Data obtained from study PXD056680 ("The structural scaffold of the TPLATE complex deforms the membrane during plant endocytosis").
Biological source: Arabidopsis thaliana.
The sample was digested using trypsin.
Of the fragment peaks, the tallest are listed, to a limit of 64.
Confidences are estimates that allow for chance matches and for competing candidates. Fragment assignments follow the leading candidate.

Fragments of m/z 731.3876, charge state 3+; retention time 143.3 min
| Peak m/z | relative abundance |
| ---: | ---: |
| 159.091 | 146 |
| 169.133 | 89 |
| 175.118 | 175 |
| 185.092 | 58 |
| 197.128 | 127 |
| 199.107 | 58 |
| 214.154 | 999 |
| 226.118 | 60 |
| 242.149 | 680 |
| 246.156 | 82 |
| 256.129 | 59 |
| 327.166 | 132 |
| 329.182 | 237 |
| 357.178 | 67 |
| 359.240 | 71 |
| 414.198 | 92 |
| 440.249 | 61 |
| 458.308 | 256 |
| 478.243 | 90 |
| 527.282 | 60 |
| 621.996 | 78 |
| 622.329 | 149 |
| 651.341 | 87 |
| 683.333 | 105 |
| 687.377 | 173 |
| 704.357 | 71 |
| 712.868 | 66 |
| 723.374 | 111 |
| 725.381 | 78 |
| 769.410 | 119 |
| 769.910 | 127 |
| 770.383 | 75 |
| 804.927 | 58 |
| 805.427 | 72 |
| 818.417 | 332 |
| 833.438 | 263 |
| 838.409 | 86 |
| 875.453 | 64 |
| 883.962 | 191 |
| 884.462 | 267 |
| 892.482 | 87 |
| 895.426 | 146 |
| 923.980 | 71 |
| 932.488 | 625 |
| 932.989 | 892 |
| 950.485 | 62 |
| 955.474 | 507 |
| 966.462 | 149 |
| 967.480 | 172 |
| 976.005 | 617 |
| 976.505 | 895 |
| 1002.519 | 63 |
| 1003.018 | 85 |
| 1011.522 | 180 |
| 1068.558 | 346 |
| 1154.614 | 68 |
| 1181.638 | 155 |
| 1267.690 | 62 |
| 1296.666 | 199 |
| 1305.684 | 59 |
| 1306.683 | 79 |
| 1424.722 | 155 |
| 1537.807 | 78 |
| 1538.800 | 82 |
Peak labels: 175.118: y1+ | 246.156: y2+ | 359.240: y3+ | 458.308: y4+ | 687.377: y6+ | 818.417: y7+ | 955.474: y8+ | 478.243: y8++ | 1068.558: y9+ | 1181.638: y10+ | 1296.666: y11+ | 1424.722: y12+ | 712.868: y12++ | 1537.807: y13+ | 769.410: y13++ | 804.927: y14++ | 833.438: y15++ | 883.962: y16++ | 932.488: y17++ | 621.996: y17+++ | 976.005: y18++ | 242.149: b2+ | 329.182: b3+ | 527.282: b5+ | 704.357: y12-NH3++ | 875.453: y16-NH3++ | 923.980: y17-NH3++ | 1002.519: y19-H2O++ | 1003.018: y19-NH3++ | 214.154: a2+ | 725.381: parent-H2O+++ | 185.092: int SP | 199.107: int PT | 256.129: int ASP | 327.166: int PTGA | 357.178: int LQD | 440.249: int PTGAL | 622.329: y17+++ M+1 | 769.910: y13++ M+1 | 805.427: y14++ M+1 | 884.462: y16++ M+1 | 932.989: y17++ M+1 | 976.505: y18++ M+1 | 1538.800: y13+ M+1
Rank 1: (+57.02)-LASPTGALQDILHMNDVLAR
Assignment confidence: more likely than not
Could also be: none found
Neutral mass: 2191.141 Da